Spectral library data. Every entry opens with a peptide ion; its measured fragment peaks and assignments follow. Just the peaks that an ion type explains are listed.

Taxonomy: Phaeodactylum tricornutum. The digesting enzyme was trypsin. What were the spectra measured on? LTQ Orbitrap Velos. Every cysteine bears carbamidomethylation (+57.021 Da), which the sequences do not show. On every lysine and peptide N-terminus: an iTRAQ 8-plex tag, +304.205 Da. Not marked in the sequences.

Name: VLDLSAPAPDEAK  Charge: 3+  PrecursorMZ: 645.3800
342.126 66 internal-PDE
432.239 999 y5^2
451.315 251 y1
516.283 519 y7^2
522.346 130 y2
632.385 171 b3
745.478 75 b4
766.427 82 y4
814.494 142 b5-18
832.501 118 b5
863.469 534 y5
885.526 163 b6-18
903.534 529 b6
1031.561 266 y7
1071.630 287 b8
ID confidence: 0.90

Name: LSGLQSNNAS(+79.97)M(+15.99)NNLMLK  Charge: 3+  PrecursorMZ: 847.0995
305.208 214 tag ion
418.292 608 b1
451.313 999 y1
505.326 216 b2
562.347 293 b3
564.397 654 y2
647.433 257 a4
675.428 343 b4
695.433 420 y3
803.491 447 b5
808.509 189 y4
814.421 164 precursor-98^3
890.514 160 b6
1004.569 179 b7
1118.600 201 b8
ID confidence: 0.95

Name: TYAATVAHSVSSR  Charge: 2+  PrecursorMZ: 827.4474
110.071 621 H immonium
112.087 80 R-17 immonium
136.076 210 Y immonium
175.119 594 y1
209.104 130 internal-AH
225.098 152 internal-HS
262.151 145 y2
296.135 141 internal-AHS
324.166 140 internal-HSV
332.156 113 y3-17
349.183 215 y3
378.262 86 a1
395.203 110 internal-VAHS
406.257 546 b1
411.199 72 internal-HSVS
448.254 178 y4
535.283 360 y5
541.325 236 a2
551.307 217 b2-18
569.320 329 b2
594.814 107 b9-18^2
640.357 336 b3
655.316 300 y6-17
672.342 410 y6
711.394 243 b4
726.353 135 y7-17
743.378 479 y7
794.431 192 b5-18
812.440 197 b5
818.437 167 precursor-18^2
842.446 340 y8
893.509 93 b6-18
911.506 118 b6
943.496 374 y9
982.551 217 b7
997.510 81 y10-17
1014.532 613 y10
1067.558 75 y11-18
1068.541 108 y11-17
1085.569 740 y11
1231.614 119 y12-17
1248.633 999 y12
ID confidence: 0.99

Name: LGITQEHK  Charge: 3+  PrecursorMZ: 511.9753
102.055 110 E immonium
110.071 999 H immonium
230.113 97 internal-TQ
294.689 602 y2^2
305.209 270 tag ion
350.205 123 y3-18^2
414.242 59 y4-18^2
418.291 342 b1
451.313 806 y1
473.762 161 y5^2
475.315 778 b2
505.977 88 precursor-18^3
506.298 138 precursor-17^3
558.819 97 y7^2
560.399 109 a3
588.391 500 b3
671.433 133 b4-18
689.448 133 b4
717.419 162 y3
946.536 255 b6
ID confidence: 0.99